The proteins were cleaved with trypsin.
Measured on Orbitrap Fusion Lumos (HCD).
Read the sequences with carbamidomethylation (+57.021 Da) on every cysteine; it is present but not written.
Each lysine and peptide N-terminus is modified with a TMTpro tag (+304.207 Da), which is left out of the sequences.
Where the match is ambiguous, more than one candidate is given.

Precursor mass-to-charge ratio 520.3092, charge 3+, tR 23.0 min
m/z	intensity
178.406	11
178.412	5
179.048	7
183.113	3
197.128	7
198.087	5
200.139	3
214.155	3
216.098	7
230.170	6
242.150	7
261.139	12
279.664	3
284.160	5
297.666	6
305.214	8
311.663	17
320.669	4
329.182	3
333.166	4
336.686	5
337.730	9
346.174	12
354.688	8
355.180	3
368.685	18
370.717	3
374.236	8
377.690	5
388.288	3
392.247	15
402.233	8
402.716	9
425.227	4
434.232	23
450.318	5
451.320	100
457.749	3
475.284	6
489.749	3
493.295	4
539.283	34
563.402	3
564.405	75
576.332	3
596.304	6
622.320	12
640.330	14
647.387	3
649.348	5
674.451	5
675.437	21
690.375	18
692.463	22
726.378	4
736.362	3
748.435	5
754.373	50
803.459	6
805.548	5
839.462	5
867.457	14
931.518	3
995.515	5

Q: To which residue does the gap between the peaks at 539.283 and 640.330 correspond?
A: gap=101.047; residue=threonine (T); residue mass=101.048

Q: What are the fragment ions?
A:
451.320	y1
564.405	y2
692.463	y3
805.548	y4
392.247	b1
539.283	b2
640.330	b3
754.373	b4
867.457	b5
995.515	b6
674.451	y3-H2O
675.437	y3-NH3
475.284	b2-CH4SO
576.332	b3-CH4SO
622.320	b3-H2O
690.375	b4-CH4SO
736.362	b4-H2O
803.459	b5-CH4SO
931.518	b6-CH4SO
726.378	a4
839.462	a5
198.087	internal-TN-H2O
214.155	internal-LQ-CO
216.098	internal-TN
242.150	internal-LQ
329.182	internal-TNL
305.214	tag ion

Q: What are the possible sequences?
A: SM(ox)TNLQIK
Match confidence: 99%

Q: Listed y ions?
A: y1, y2, y3 and y4.

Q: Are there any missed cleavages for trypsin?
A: There are none.